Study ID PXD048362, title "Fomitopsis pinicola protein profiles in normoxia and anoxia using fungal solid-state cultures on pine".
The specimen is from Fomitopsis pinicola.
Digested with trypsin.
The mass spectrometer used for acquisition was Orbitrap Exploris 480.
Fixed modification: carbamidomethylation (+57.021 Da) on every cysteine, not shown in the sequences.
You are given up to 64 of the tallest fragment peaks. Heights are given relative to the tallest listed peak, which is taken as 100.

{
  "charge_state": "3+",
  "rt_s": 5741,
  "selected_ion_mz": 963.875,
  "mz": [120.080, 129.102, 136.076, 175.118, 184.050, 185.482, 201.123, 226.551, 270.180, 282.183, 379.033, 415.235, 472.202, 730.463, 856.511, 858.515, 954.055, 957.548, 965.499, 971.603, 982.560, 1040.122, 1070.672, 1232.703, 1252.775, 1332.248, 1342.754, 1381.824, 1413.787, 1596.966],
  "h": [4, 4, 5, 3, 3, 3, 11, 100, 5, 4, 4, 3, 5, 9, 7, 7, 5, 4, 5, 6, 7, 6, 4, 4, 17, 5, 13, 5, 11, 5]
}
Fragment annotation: y1 175.118, y6 730.463, y7 858.515, y8 971.603, y11 1252.775, y12 1381.824, y14 1596.966, y18^2 954.055, y19^2 982.560, b10-18 965.499, a2 201.123, int. PAI 282.183, int. PTDGT 472.202, imm. F 120.080
Assignment: EVPTDGTILGPAAASKEPAILQPFVVLR
Certainty: 0.90
Mods: none | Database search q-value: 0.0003 | Precursor neutral mass: 2888.603 Da | Order taken from the database: E1-L9, P11-A14, S15-K16, P18-I20, P23-L27
Apparently also in the isolation window: VLGMIAGGTGITPMLQVIR, charge 2, m/z 964.05; its peaks: b3 270.180, y7 856.511, y8 957.548, y13 1342.754, y14 1413.787